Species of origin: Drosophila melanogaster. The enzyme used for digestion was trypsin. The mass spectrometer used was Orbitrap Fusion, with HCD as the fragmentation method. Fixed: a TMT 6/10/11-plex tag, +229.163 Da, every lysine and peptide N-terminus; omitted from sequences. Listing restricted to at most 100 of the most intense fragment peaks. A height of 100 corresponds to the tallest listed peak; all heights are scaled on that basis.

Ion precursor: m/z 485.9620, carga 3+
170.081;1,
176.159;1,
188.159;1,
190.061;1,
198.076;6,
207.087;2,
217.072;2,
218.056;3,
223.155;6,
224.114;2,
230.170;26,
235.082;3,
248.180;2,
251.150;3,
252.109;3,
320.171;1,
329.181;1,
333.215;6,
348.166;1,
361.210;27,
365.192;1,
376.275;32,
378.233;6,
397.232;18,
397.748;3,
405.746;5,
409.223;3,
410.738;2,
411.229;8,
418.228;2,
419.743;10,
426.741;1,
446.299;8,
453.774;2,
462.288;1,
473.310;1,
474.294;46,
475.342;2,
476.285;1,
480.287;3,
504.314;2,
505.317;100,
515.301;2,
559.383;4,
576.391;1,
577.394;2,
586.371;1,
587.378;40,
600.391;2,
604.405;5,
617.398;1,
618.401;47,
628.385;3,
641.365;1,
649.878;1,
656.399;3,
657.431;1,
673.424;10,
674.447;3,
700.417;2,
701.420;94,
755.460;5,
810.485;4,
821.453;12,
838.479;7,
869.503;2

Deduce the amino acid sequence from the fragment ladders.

A precursor at m/z 485.9620 with charge 3+ means a neutral mass of 1454.864 Da.

y ions read from the C-terminal end; the starting point is water plus a proton (19.018):
y1 376.275: +357.257 = K(+229.16)
y2 505.317: +129.042 = E
y3 618.401: +113.084 = L/I
y4 755.460: +137.059 = H
y5 869.503: +114.043 = N
Delta (MH+ - last y): 586.37 = unidentified residues

b-ion series, N-terminus onward, starting at 1.007 (a proton):
b1 361.210: +360.203 = M with the terminal +229.16
b2 474.294: +113.084 = L/I
b3 587.378: +113.084 = L/I
b4 701.420: +114.042 = N
b5 838.479: +137.059 = H
From the end of the b ladder to the whole peptide (MH+, less water): 599.38 = unidentified residues

MIINHIEK, calculated mass 1454.869 Da, is the peptide that was matched. Telling L from I takes more than these masses.

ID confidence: very high
Peaks accounted for: 505.317 -> y2 | 701.420 -> b4 | 618.401 -> y3 | 474.294 -> b2 | 587.378 -> b3 | 376.275 -> y1 | 361.210 -> b1 | 230.170 -> intact tag | 821.453 -> b5-NH3 | 673.424 -> a4 | 419.743 -> b5++ | 411.229 -> b5-NH3++ | 446.299 -> a2 | 838.479 -> b5 | 223.155 -> internal HI-CO | 378.233 -> y4++ | 333.215 -> a1 | 755.460 -> y4 | 810.485 -> a5 | 559.383 -> a3 | 480.287 -> precursor-NH3+++ | 252.109 -> internal NH | 251.150 -> internal HI | 224.114 -> internal NH-CO | 869.503 -> y5 | 410.738 -> b5-H2O++ | 600.391 -> y3-H2O | 365.192 -> internal INH | 476.285 -> b6++ | 426.741 -> y5-NH3++